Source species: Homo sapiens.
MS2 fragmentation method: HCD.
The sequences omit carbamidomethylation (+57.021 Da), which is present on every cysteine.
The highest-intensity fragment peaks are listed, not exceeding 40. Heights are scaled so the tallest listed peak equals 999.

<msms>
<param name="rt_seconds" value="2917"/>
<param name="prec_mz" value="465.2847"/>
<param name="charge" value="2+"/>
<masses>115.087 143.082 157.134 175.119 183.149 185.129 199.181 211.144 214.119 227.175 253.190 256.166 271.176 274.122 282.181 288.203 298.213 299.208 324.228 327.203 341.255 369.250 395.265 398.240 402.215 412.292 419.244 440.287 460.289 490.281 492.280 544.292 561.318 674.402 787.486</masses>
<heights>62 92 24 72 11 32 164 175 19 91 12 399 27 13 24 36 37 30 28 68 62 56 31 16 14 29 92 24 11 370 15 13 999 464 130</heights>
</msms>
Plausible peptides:
* AALLAAMLR, 99%
Modified residues: none
Elemental formula: C41H76N12O10S
Monoisotopic mass: 928.5528 Da
Mass error: +2.2 ppm
Bond coverage: 7 of 8
Source protein: Polyamine deacetylase HDAC10 (HDAC10, Q969S8)
Residues: 590-598
Species: Homo sapiens
Neutral mass: 928.555 Da
Marked peaks: a2 at 115.087, b2 at 143.082, AL-28 internal at 157.134, y1 at 175.119, AL internal at 185.129, LL-28 internal at 199.181, LL internal at 227.175, b3 at 256.166, y2-17 at 271.176, AAM internal at 274.122, y2 at 288.203, ALL internal at 298.213, a4 at 341.255, b4 at 369.250, y3-17 at 402.215, a5 at 412.292, y3 at 419.244, b5 at 440.287, y4 at 490.281, y5-17 at 544.292, y5 at 561.318, y6 at 674.402, y7 at 787.486